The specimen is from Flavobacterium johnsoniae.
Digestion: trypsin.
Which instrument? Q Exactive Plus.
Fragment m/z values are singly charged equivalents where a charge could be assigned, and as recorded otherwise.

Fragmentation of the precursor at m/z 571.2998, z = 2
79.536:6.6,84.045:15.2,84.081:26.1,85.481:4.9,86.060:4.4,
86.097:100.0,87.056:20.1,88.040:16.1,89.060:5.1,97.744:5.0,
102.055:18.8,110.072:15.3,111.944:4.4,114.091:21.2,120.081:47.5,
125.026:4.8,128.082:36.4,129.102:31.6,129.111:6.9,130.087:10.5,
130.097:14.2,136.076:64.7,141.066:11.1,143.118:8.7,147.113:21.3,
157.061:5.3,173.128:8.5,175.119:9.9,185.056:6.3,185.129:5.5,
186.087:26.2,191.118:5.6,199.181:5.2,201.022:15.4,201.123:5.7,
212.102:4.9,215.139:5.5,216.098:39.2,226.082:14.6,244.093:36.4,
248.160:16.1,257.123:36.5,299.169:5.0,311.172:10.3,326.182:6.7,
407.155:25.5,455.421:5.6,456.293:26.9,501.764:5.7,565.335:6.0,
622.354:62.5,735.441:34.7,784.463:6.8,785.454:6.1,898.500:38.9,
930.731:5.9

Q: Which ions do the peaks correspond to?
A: 86.10 = imm. L/I, 136.08 = imm. Y, 622.35 = y6, 120.08 = imm. F, 216.10 = a2, 898.50 = y8, 244.09 = b2, 735.44 = y7, 129.10 = y1-H2O, 84.08 = imm. K-NH3, 407.16 = b3, 147.11 = y1, 87.06 = a1, 102.06 = imm. E, 248.16 = y2, 84.05 = imm. E-H2O, 226.08 = b2-H2O, 130.09 = y1-NH3, 565.34 = y5, 215.14 = IT internal

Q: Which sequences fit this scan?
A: NEYLGGFITK
Match probability: 99%